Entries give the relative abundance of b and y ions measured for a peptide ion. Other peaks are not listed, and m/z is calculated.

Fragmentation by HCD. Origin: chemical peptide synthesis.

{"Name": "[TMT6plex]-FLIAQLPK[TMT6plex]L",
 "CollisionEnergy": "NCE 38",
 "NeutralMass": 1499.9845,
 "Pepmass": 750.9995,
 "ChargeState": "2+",
 "peaks": {"350.252": [2, "y4++"], "377.239": [73, "b1"], "489.360": [4, "y2"], "490.323": [66, "b2"], "586.413": [100, "y3"], "603.407": [35, "b3"], "674.444": [21, "b4"], "685.452": [8, "b8++"], "699.497": [17, "y4"], "802.502": [31, "b5"], "827.555": [8, "y5"], "898.592": [19, "y6"], "915.586": [18, "b6"], "1011.676": [9, "y7"], "1124.760": [5, "y8"]}}

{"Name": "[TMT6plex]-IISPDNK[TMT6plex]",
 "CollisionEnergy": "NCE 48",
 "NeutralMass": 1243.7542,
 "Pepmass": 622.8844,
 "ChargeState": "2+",
 "peaks": {"343.254": [100, "b1"], "376.276": [25, "y1"], "456.338": [36, "b2"], "490.319": [48, "y2"], "543.370": [18, "b3"], "605.346": [6, "y3"], "702.398": [28, "y4"], "755.450": [5, "b5"], "789.430": [14, "y5"], "869.493": [2, "b6"], "902.514": [5, "y6"]}}

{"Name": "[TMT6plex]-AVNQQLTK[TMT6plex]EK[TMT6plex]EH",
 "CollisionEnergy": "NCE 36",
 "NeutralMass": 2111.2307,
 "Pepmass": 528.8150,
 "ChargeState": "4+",
 "peaks": {"156.077": [29, "y1"], "285.119": [5, "y2"], "301.207": [37, "b1"], "321.692": [29, "y3++"], "386.214": [3, "y4++"], "400.276": [62, "b2"], "410.580": [6, "y6+++"], "448.275": [7, "y7+++"], "514.319": [61, "b3"], "564.843": [23, "y5++"], "610.047": [12, "b10+++"], "615.366": [100, "y6++"], "642.377": [41, "y3"], "653.061": [31, "b11+++"], "671.416": [10, "b8++"], "671.908": [75, "y7++"], "735.938": [25, "y8++"], "770.436": [15, "b5"], "771.420": [13, "y4"]}}

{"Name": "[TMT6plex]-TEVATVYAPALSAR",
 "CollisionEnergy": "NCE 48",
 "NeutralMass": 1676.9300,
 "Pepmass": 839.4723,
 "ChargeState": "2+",
 "peaks": {"175.119": [68, "y1"], "246.156": [13, "y2"], "331.218": [55, "b1"], "333.188": [10, "y3"], "343.203": [3, "y7++"], "446.272": [6, "y4"], "460.260": [100, "b2"], "517.309": [2, "y5"], "559.329": [38, "b3"], "614.362": [12, "y6"], "630.366": [38, "b4"], "685.399": [6, "y7"], "731.414": [35, "b5"], "848.462": [4, "y8"], "947.531": [3, "y9"], "993.545": [6, "b7"], "1048.579": [2, "y10"], "1064.583": [2, "b8"], "1119.616": [4, "y11"], "1218.684": [3, "y12"], "1347.727": [1, "y13"]}}

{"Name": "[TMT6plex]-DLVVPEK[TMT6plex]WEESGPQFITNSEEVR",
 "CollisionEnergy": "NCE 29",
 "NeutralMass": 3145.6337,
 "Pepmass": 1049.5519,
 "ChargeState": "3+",
 "peaks": {"175.119": [30, "y1"], "274.187": [30, "y2"], "345.197": [46, "b1"], "403.230": [16, "y3"], "458.281": [35, "b2"], "532.273": [3, "y4"], "557.350": [76, "b3"], "619.305": [8, "y5"], "620.389": [24, "b7++"], "656.418": [92, "b4"], "713.429": [22, "b8++"], "733.348": [8, "y6"], "777.950": [46, "b9++"], "834.395": [27, "y7"], "842.472": [43, "b10++"], "882.513": [11, "b6"], "885.988": [35, "b11++"], "914.498": [32, "b12++"], "947.479": [14, "y8"], "963.025": [5, "b13++"], "1027.054": [32, "b14++"], "1094.548": [14, "y9"], "1100.588": [35, "b15++"], "1133.071": [22, "y17++"], "1157.130": [27, "b16++"], "1207.654": [11, "b17++"], "1246.119": [100, "y19++"], "1264.676": [5, "b18++"], "1295.653": [35, "y20++"], "1319.659": [19, "y11"], "1345.187": [22, "y21++"], "1372.713": [11, "b20++"], "1376.680": [24, "y12"], "1437.234": [11, "b21++"], "1463.713": [27, "y13"], "1486.768": [16, "b22++"], "1592.755": [19, "y14"], "1721.798": [11, "y15"], "1907.877": [8, "y16"]}}

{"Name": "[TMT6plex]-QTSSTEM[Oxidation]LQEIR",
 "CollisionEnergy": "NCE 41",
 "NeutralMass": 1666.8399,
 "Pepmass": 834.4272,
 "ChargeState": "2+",
 "peaks": {"175.119": [96, "y1"], "288.203": [100, "y2"], "358.229": [83, "b1"], "417.246": [9, "y3"], "459.276": [29, "b2"], "545.304": [11, "y4"], "546.308": [31, "b3"], "633.341": [27, "b4"], "658.388": [19, "y5"], "734.388": [32, "b5"], "863.431": [64, "b6"], "1010.466": [8, "b7"], "1123.550": [2, "b8"], "1380.651": [2, "b10"]}}

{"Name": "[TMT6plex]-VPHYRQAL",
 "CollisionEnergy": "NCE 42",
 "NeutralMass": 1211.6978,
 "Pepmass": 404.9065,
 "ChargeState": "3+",
 "peaks": {"132.102": [6, "y1"], "282.179": [8, "b3++"], "329.239": [100, "b1"], "363.710": [1, "b4++"], "394.214": [1, "y6++"], "426.291": [9, "b2"], "441.761": [6, "b5++"], "487.299": [5, "y4"], "563.350": [7, "b3"], "650.362": [10, "y5"], "787.421": [2, "y6"]}}

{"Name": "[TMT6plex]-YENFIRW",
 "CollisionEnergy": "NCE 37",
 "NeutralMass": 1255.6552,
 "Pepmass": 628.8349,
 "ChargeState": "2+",
 "peaks": {"205.097": [9, "y1"], "361.198": [7, "y2"], "393.234": [17, "b1"], "474.282": [6, "y3"], "522.276": [26, "b2"], "526.790": [21, "b6++"], "621.351": [5, "y4"], "636.319": [88, "b3"], "735.394": [25, "y5"], "783.387": [100, "b4"], "864.436": [20, "y6"], "896.472": [36, "b5"]}}